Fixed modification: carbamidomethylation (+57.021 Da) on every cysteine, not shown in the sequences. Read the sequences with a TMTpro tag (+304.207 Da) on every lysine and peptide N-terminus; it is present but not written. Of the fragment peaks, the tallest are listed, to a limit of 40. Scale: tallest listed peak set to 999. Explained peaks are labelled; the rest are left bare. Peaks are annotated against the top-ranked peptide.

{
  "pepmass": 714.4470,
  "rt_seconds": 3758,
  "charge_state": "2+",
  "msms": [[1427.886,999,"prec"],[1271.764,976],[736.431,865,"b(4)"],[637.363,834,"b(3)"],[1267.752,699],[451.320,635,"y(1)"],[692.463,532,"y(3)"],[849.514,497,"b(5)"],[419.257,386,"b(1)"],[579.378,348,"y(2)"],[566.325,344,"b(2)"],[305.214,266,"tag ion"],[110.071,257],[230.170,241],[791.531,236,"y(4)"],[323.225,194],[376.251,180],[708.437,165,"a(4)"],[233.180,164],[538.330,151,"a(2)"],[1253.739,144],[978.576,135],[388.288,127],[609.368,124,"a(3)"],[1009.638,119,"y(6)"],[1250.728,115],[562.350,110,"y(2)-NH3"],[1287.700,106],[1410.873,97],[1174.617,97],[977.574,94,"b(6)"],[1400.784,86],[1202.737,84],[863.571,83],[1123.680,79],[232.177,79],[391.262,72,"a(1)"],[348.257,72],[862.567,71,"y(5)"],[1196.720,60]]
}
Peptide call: NFAVLQK
Assignment confidence: 99%
Runners-up: none
Chemical formula: C54[13C]14H112N12[15N]4O16 | Monoisotopic mass: 1426.8793 Da | Explained intensity: 63%

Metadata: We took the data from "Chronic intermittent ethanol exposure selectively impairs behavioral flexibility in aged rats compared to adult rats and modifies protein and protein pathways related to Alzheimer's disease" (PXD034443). Origin (species): Rattus norvegicus. Sample details: material: hippocampus; time: aged (70 weeks old at start); tmt mix: ethanol gavage and water gavage rats; fraction: 18. enzyme=trypsin. Source instrument: Q Exactive HF.